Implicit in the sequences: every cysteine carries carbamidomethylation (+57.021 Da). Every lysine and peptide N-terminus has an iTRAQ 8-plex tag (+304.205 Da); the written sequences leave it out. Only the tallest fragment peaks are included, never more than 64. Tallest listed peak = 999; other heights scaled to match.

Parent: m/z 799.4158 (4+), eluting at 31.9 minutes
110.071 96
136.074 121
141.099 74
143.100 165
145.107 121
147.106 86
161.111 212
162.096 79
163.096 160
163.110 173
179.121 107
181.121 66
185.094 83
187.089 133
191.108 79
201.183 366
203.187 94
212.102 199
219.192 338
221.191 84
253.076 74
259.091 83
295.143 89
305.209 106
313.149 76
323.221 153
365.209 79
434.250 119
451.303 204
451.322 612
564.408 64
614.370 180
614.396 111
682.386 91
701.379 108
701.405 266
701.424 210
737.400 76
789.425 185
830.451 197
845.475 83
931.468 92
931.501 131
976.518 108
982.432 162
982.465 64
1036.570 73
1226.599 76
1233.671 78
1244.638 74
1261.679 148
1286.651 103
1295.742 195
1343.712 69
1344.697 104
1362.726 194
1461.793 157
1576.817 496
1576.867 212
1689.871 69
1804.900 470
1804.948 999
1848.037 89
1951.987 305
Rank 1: EIRPGEFQTVDIDFPNTTESYK, probability 99%
Elemental formula: C129[13C]14H220N34[15N]2O46
Monoisotopic mass: 3193.6393 Da
Mass error: -1.6 ppm
Explained intensity: 45%
Bond coverage: 13 of 21
Measured neutral mass: 3193.634 Da
Stretches of unproven order: I2-Q8, P15-T17
Ions assigned: Imm-Y (136.07), int(PN) (212.10), tag ion (305.21), int(PNT) (313.15), b1 (434.25), y1 (451.32), y2 (614.37), y3 (701.41), y4 (830.45), b12^2+ (845.48), y5 (931.50), b14^2+ (976.52), y8-17 (1226.60), b8-17 (1244.64), b8 (1261.68), b9-18 (1344.70), b9 (1362.73), b10 (1461.79), b11 (1576.82), b13 (1804.95), b14 (1951.99)

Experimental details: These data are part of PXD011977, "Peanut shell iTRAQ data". The material is from Arachis hypogaea. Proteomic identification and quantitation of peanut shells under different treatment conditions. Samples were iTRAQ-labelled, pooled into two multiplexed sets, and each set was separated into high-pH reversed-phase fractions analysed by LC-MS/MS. Recorded for this sample: run type: fraction series; material: shell; extract: high-pH reversed-phase peptide fraction; itraq channels: mixed treatment conditions. Digested with trypsin. Instrument: TripleTOF 5600.